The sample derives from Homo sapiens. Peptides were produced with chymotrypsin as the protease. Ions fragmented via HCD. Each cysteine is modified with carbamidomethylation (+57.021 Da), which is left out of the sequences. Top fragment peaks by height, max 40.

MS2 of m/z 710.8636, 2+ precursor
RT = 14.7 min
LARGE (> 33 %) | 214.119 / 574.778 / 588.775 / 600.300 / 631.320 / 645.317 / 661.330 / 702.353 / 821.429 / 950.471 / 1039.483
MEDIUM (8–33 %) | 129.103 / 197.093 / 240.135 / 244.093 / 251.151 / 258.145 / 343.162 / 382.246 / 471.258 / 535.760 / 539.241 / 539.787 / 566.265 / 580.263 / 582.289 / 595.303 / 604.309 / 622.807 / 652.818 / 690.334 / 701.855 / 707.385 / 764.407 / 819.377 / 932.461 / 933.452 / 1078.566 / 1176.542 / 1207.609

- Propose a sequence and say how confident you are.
  VNEKEGGPNNHLL
Conf.: 99%

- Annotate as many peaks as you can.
  197.093 → b2-NH3
214.119 → b2
240.135 → internal EK-H2O
244.093 → internal NE
251.151 → internal HL
258.145 → internal EK
343.162 → b3
382.246 → y3
471.258 → b4
539.787 → y10++
580.263 → b11-NH3++
582.289 → b5-H2O
588.775 → b11++
595.303 → y11-H2O++
600.300 → b5
604.309 → y11++
645.317 → b12++
652.818 → y12-NH3++
661.330 → y12++
701.855 → p-H2O++
702.353 → p-NH3++
707.385 → y6
764.407 → y7
821.429 → y8
932.461 → y9-H2O
933.452 → y9-NH3
950.471 → y9
1039.483 → b10
1078.566 → y10
1176.542 → b11
1207.609 → y11